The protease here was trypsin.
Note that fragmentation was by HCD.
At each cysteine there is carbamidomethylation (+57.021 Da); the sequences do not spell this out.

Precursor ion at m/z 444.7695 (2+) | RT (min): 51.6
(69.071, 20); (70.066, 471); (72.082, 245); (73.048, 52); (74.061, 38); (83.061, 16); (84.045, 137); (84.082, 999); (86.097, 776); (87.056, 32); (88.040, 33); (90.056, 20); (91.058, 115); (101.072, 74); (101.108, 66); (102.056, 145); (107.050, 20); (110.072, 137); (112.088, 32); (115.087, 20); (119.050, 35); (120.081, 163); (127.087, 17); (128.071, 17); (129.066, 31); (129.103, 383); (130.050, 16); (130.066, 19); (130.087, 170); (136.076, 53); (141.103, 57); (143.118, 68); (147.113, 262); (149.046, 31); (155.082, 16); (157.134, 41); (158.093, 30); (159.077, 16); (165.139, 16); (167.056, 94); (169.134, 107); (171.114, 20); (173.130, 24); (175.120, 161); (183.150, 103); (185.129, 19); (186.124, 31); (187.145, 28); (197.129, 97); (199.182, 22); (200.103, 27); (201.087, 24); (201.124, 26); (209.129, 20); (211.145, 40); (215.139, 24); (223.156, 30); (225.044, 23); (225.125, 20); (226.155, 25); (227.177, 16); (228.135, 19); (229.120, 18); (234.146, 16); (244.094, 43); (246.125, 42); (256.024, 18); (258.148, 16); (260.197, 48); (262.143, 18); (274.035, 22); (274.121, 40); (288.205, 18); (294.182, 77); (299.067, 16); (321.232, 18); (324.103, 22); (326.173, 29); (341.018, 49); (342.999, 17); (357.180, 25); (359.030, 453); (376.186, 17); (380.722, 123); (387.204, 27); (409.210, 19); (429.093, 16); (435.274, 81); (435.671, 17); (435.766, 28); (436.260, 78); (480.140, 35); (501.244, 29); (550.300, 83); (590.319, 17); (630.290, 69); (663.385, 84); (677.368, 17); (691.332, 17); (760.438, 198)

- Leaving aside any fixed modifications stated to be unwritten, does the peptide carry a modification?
  None.

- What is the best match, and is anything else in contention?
  KPLDLFR
Probability correct: 0.95
Competing matches: nothing close

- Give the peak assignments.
  175.120 y1
435.274 y3
550.300 y4
663.385 y5
760.438 y6
380.722 y6^2+
226.155 b2
158.093 y1-NH3
209.129 b2-NH3
321.232 b3-H2O
101.108 a1
435.766 precursor-H2O^2+
436.260 precursor-NH3^2+
326.173 int. PLD
376.186 int. DLF
70.066 imm P
84.082 imm K-NH3
86.097 imm L/I
88.040 imm D
112.088 imm R-NH3
120.081 imm F